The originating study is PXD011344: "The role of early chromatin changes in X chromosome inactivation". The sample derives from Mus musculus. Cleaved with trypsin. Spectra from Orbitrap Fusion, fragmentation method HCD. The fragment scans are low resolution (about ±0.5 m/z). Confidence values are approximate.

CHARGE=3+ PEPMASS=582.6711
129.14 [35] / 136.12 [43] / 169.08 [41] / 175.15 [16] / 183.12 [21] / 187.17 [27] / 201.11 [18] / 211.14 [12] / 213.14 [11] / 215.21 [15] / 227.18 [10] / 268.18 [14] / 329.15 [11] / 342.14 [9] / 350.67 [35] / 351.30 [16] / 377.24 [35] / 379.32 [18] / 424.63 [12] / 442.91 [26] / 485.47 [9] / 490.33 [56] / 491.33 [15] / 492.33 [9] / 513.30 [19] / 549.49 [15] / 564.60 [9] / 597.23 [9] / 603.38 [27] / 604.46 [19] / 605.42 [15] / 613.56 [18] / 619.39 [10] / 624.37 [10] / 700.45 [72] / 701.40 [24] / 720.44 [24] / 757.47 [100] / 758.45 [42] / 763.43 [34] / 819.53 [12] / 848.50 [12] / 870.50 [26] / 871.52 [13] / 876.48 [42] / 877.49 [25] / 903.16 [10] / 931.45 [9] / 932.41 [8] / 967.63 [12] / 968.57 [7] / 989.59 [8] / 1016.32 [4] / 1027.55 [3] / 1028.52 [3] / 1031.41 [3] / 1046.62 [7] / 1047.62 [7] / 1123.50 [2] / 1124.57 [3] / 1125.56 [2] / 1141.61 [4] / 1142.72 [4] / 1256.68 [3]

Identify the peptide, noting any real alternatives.
VKDLYSGLIGPLIVCR - 0.99

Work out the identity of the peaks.
757.47 → y7
700.45 → y6
490.33 → y4
136.12 → immonium Y
758.45 → y7 iso1
876.48 → b8
350.67 → y6 2+
377.24 → y3
763.43 → b7
603.38 → y5
870.50 → y8
877.49 → b8 iso1
701.40 → y6 iso1
379.32 → y7 2+
175.15 → y1
491.33 → y4 iso1
871.52 → y8 iso1
211.14 → b2-NH3
619.39 → b5
564.60 → y11 2+
989.59 → b9
1046.62 → b10
1256.68 → b12

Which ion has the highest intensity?
At m/z 757.47 the ion is y7, which denotes the last 7 residues (GPLIVCR), charge 1+.

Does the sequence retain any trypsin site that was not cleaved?
The enzyme failed to cut after K2, giving a count of 1.